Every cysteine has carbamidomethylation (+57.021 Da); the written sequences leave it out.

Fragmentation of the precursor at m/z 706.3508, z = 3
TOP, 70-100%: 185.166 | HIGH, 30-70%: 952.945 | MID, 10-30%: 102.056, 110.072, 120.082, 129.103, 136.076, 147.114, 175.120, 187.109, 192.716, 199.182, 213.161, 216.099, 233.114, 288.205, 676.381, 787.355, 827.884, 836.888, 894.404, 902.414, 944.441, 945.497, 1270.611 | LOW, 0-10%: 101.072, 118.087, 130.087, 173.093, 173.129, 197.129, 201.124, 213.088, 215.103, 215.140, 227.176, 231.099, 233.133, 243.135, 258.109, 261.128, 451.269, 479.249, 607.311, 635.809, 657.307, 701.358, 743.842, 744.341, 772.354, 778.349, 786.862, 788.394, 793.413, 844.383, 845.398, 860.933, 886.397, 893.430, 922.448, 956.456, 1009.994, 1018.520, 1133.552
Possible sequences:
1) VITNFNSAHDTDRNLSVDV - 0.99
Modified residues: none; Calculated monoisotopic mass: 2116.0185 Da; Explained intensity: 49%; From protein: Protein-glutamine gamma-glutamyltransferase E (TGM3, Q08188); Location: 293-311
Marked peaks:
- immonium H, 110.072
- y1, 118.087
- immonium F, 120.082
- internal-LS-CO, 173.129
- a2, 185.166
- internal-SV, 187.109
- internal-IT-H2O, 197.129
- internal-LS, 201.124
- b2, 213.161
- y2-H2O, 215.103
- internal-IT, 215.140
- internal-TN, 216.099
- y2, 233.114
- y11++, 635.809
- y15-NH3++, 836.888
- y15++, 845.398
- b16++, 893.430
- y16++, 902.414
- y17-NH3++, 944.441
- y17++, 952.945
- y9, 1018.520
- y10, 1133.552
- y11, 1270.611

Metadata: Sample from Homo sapiens. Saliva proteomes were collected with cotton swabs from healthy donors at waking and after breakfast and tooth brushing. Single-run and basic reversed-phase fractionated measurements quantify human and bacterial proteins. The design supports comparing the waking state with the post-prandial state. The fragmentation method was HCD.